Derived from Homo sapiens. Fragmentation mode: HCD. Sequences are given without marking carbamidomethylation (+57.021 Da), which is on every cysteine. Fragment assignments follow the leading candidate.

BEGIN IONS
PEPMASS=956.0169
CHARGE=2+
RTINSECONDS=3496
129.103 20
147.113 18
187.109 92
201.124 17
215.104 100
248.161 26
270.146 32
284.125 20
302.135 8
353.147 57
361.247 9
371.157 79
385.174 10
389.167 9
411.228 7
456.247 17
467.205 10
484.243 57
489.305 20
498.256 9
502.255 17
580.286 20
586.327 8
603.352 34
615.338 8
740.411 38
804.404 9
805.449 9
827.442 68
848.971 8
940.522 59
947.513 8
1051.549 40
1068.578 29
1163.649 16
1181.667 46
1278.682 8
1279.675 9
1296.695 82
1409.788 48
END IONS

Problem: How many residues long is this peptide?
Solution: Residue count: 17.

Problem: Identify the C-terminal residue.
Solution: K = lysine.

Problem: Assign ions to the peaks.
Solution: b2 = 215.104, a2 = 187.109, y11 = 1296.695, b4-H2O = 371.157, y7 = 827.442, y8 = 940.522, b5-H2O = 484.243, y12 = 1409.788, y10 = 1181.667, y9-NH3 = 1051.549, y6 = 740.411, y5 = 603.352, y9 = 1068.578, y2 = 248.161, y1-H2O = 129.103, b3-H2O = 284.125, y4 = 489.305, y1 = 147.113, b5 = 502.255, internal-SI = 201.124, y10-H2O = 1163.649, internal-SHNQ = 467.205, b4 = 389.167, y14(2+) = 805.449, y3 = 361.247, y11-NH3 = 1279.675, y15(2+) = 848.971, y11-H2O = 1278.682, b6 = 615.338, y5-NH3 = 586.327, b3 = 302.135, precursor-NH3(2+) = 947.513

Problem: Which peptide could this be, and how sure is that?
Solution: DVSSILDLQLSHNQLTK
Confidence: high
Close rivals: n/a

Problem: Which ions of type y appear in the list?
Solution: y1, y2, y3, y4, y5, y6, y7, y8, y9, y10, y11, y12, y14 and y15.

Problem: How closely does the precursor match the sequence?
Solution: m/z calculated: 956.0127. Resulting error: +4.4 ppm.

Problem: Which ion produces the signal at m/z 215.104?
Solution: m/z 215.104, ion b2, the first 2 residues (DV), charge 1+.

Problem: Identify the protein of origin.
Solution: Keratocan (KERA, O60938), residues 260 to 276.